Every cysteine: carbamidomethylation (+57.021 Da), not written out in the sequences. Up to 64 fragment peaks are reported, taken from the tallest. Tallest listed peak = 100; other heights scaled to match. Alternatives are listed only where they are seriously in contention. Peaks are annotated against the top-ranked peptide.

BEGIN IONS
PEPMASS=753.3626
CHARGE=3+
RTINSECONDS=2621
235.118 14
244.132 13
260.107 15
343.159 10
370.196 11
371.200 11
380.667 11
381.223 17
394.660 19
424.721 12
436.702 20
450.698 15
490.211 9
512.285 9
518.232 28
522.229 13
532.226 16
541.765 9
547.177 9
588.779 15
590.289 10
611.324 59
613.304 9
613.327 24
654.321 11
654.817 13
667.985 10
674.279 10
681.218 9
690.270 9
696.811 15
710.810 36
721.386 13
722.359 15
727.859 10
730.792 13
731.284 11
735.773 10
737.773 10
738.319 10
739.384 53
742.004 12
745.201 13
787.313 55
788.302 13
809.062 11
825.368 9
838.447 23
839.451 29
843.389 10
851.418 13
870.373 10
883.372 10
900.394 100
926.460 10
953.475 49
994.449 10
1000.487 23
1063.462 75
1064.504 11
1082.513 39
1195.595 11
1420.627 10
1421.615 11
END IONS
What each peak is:
381.223 → y3 +HPK
611.324 → y5 +MV
739.384 → y6 +Q
370.196 → y6²⁺
838.447 → y7 +V
953.475 → y8 +D
1082.513 → y9 +E
541.765 → y9²⁺
1195.595 → y10 +L
926.460 → y15²⁺
260.107 → b2 +CV
787.313 → b6
900.394 → b7 +I
450.698 → b7²⁺
1063.462 → b8 +Y
532.226 → b8²⁺
588.779 → b9²⁺ +L
1420.627 → b11 +ED
710.810 → b11²⁺
722.359 → y6-NH3
1064.504 → y9-H2O
727.859 → y12-NH3²⁺
883.372 → b7-NH3
235.118 → HP internal
343.159 → DVQ internal
Interpretation: CVFEHNIYLEDVQMVHPK
Confidence: 90%
Modified residues: only the fixed ones; Chemical formula: C101H152N26O29S2; Theoretical neutral mass: 2257.0660 Da; Matched intensity: 58%; Backbone bonds with an ion: 11 of 17; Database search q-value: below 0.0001; Precursor neutral mass: 2257.066 Da

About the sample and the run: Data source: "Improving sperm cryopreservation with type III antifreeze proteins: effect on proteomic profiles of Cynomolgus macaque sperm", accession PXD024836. The sample: organism: Macaca fascicularis; material: sperm. Peptides were generated by digestion with trypsin. Measurements were performed with timsTOF Pro as the instrument.